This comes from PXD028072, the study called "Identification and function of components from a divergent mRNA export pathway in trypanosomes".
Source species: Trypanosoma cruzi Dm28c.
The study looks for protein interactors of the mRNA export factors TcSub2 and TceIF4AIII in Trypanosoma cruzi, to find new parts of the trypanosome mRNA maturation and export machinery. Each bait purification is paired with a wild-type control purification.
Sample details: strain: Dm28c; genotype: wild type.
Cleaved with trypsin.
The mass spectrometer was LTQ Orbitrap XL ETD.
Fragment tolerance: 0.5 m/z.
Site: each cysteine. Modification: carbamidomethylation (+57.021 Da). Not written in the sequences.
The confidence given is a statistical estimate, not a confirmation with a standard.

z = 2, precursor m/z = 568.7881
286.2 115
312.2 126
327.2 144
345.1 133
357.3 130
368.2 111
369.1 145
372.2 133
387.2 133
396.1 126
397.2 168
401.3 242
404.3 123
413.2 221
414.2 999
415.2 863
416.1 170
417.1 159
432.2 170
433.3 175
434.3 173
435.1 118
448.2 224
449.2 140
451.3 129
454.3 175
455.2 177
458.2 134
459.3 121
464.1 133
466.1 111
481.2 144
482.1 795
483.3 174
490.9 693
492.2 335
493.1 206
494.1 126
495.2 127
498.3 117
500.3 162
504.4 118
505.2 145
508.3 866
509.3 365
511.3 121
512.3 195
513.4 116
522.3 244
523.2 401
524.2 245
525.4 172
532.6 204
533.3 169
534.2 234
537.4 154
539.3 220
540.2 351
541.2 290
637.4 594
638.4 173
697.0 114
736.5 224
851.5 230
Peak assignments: 286.2 = b3 | 312.2 = y2 | 401.3 = b4 | 490.9 = y8(2+) | 500.3 = b5 | 508.3 = y4 | 509.3 = y4 M+1 | 540.2 = y9(2+) | 637.4 = y5 | 638.4 = y5 M+1 | 736.5 = y6 | 851.5 = y7
ID: GVEDVEPVHR [0.99]
Molecular formula: C48H77N15O17
Matched intensity: 28%
Backbone bonds with an ion: 7 of 9
Source protein: Flagellum targeting protein kharon1 (TCDM_03483, V5B3K7)
Protein positions: 290-299
Protein's organism: Trypanosoma cruzi
Observed mass: 1135.562 Da
Order not shown by the fragments: P7-V8, H9-R10